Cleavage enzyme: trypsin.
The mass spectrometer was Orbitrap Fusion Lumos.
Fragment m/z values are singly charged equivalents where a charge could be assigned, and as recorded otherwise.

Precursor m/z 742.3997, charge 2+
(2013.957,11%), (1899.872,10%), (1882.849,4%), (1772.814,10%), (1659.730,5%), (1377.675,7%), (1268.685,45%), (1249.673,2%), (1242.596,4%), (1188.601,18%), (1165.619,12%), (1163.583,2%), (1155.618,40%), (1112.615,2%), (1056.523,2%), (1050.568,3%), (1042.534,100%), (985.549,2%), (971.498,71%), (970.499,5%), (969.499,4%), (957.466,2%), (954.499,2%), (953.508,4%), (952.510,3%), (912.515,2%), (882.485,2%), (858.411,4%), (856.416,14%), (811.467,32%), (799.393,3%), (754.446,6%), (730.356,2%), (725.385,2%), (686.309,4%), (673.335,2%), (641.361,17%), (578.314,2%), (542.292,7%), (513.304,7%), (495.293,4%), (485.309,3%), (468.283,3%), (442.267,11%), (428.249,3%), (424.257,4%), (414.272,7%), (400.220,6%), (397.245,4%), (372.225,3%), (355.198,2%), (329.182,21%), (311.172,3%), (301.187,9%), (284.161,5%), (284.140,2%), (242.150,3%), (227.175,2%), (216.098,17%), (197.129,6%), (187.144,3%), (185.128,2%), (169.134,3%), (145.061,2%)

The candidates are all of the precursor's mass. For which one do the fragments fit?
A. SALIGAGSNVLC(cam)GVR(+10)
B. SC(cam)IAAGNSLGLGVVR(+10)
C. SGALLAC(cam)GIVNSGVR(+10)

Option C: SGALLAC(cam)GIVNSGVR(+10).

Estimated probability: 99%
Ion assignments: 1042.53: y10; 971.50: y9; 1155.62: y11; 811.47: y8; 329.18: b4; 641.36: y6; 216.10: b3; 442.27: b5; 301.19: a4; 513.30: b6; 542.29: y5; 414.27: a5; 754.45: y7; 424.26: b5-H2O; 495.29: b6-H2O; 485.31: a6; 311.17: b4-H2O; 242.15: int(GAL); 428.25: y4; 185.13: y1; 730.36: b8; 673.34: b7; 578.31: y11^2+; 145.06: b2; 227.18: int(LL)